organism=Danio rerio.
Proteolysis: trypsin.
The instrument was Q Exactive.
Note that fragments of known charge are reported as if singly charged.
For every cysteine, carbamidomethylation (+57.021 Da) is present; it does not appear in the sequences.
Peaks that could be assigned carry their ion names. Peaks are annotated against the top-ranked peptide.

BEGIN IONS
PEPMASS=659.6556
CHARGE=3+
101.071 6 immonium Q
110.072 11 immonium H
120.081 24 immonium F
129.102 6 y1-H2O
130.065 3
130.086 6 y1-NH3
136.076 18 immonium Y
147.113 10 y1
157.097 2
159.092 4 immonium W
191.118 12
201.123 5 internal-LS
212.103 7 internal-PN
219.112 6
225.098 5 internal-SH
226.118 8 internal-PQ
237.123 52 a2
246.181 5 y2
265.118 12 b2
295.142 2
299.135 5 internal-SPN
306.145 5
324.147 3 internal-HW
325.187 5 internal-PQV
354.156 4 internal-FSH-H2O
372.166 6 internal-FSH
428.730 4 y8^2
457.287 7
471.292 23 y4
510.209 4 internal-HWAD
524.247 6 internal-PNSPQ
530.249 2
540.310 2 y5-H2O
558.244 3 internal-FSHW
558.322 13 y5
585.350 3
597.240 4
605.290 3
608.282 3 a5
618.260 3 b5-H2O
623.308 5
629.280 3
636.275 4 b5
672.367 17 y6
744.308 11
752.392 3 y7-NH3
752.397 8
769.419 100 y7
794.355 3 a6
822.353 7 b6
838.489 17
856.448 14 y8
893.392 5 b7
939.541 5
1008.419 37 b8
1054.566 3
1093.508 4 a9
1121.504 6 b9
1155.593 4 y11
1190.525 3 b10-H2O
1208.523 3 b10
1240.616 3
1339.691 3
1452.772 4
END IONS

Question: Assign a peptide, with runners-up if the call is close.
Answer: TYFSHWADLSPNSPQVK
P(correct): 99%

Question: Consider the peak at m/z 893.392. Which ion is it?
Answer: The signal at m/z 893.392 is annotated b7: the first 7 residues (TYFSHWA), charge 1+.

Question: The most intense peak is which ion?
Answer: It is y7 at m/z 769.419: the last 7 residues (PNSPQVK), charge 1+.

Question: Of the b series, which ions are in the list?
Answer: b2, b5, b6, b7, b8, b9 and b10.